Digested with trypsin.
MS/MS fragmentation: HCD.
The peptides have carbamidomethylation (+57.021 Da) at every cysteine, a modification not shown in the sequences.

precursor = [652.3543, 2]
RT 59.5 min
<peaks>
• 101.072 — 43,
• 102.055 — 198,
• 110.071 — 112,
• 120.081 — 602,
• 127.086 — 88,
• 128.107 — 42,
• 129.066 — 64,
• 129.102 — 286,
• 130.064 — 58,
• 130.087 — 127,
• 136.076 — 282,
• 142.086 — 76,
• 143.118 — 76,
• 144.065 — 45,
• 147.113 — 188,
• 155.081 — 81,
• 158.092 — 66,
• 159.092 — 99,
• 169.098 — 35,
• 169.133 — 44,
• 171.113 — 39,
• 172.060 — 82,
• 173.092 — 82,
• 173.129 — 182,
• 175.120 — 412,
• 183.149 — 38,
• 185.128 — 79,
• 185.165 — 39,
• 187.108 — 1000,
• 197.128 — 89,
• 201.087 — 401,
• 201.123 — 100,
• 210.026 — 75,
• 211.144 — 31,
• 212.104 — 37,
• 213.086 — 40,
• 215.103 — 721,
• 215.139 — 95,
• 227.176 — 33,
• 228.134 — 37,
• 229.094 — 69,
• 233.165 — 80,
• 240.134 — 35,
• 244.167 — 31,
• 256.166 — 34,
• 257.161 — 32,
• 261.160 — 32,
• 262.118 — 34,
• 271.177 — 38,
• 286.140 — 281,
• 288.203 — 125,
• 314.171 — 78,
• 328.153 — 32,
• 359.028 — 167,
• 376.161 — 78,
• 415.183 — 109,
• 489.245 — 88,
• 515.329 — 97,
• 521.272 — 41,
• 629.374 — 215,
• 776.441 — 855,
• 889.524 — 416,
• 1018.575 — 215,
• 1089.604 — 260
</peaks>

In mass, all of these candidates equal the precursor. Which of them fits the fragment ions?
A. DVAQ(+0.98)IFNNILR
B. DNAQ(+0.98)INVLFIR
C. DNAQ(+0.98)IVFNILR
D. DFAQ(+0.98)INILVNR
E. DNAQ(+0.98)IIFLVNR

The answer is A. Matched b and y ions per candidate: 11 for A, 2 for B, 3 for C, 1 for D and 1 for E.

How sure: 0.99
Explained peaks: 120.081: F immonium | 143.118: internal VA-CO | 158.092: y1-NH3 | 171.113: internal VA | 173.092: internal AQ(+0.98)-CO | 175.120: y1 | 187.108: a2 | 201.087: internal AQ(+0.98) | 215.103: b2 | 227.176: internal IL | 228.134: internal NI | 229.094: internal NN | 233.165: internal IF-CO | 261.160: internal IF | 262.118: internal FN | 271.177: y2-NH3 | 286.140: b3 | 288.203: y2 | 314.171: internal AQ(+0.98)I | 376.161: internal FNN | 415.183: b4 | 489.245: internal IFNN | 515.329: y4 | 629.374: y5 | 776.441: y6 | 889.524: y7 | 1018.575: y8 | 1089.604: y9